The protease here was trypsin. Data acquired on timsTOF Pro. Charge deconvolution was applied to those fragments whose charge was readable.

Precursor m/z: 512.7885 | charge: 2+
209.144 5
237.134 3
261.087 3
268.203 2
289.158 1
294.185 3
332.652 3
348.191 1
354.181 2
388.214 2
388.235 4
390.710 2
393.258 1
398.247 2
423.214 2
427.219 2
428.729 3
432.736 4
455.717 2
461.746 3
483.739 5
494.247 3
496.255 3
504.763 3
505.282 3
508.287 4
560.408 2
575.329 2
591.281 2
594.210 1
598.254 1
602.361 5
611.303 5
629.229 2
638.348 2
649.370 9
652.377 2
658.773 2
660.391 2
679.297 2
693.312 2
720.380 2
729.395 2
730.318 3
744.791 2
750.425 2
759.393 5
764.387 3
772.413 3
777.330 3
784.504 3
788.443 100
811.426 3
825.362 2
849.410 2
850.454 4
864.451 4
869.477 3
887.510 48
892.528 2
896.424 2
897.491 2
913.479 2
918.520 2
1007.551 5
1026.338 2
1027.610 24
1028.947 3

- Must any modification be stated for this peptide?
  Yes. Mods: hydroxyisobutyrylation on K4.

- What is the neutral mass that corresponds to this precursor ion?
  The expression (m/z − 1.00728) × 2 evaluates to 1023.562 Da.

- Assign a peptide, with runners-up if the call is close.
  HVWK[+86.0368]VNR
P(correct): 90%

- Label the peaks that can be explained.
  237.134,b2
289.158,y2
388.235,y3
423.214,b3
602.361,y4
788.443,y5
850.454,b6
887.510,y6

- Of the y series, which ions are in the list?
  y2, y3, y4, y5 and y6.

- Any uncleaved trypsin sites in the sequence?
  None were missed.

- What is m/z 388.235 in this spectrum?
  The peak at m/z 388.235 is the ion y3, which here means the last 3 residues (VNR), charge 1+.